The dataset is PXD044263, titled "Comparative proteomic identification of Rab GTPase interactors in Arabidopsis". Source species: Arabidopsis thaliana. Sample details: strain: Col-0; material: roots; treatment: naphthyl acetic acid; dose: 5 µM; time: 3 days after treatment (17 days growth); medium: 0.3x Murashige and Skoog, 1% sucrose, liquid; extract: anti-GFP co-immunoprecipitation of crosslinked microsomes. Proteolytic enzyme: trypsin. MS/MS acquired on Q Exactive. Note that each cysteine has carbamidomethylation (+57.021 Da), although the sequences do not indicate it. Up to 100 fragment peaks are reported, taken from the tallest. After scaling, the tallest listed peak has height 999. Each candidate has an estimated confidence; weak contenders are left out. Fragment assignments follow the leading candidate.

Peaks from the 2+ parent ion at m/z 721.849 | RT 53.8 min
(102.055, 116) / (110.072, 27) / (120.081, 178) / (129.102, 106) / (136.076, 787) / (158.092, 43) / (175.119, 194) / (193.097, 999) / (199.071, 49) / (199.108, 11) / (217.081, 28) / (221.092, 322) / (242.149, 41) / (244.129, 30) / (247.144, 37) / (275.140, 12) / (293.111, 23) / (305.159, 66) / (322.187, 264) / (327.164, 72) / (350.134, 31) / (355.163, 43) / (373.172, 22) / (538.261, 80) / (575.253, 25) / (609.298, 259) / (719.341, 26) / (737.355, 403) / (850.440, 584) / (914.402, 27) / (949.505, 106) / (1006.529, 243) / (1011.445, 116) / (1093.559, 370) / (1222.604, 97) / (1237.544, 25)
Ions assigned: 175.119: y1+ +R, 322.187: y2+ +F, 538.261: y4+ +SE, 609.298: y5+ +A, 737.355: y6+ +Q, 850.440: y7+ +I, 949.505: y8+ +V, 1006.529: y9+ +G, 1093.559: y10+ +S, 1222.604: y11+ +E, 221.092: b2+ +GY, 350.134: b3+ +E, 158.092: y1-NH3+, 305.159: y2-NH3+, 719.341: y6-H2O+, 193.097: a2+, 199.071: int(ES-H2O), 217.081: int(ES), 242.149: int(IQ), 244.129: int(SGV), 293.111: int(YE), 373.172: int(ESGV), 102.055: immonium E, 120.081: immonium F, 136.076: immonium Y
Likeliest peptide: GYESGVIQASEFR
Match confidence: 99%
Modified residues: none | Calculated mass: 1441.6838 Da | Share of listed intensity explained: 91% | Bonds covered: 10 of 12 | Precursor neutral mass: 1441.683 Da | Stretches of unproven order: G1-Y2, S10-E11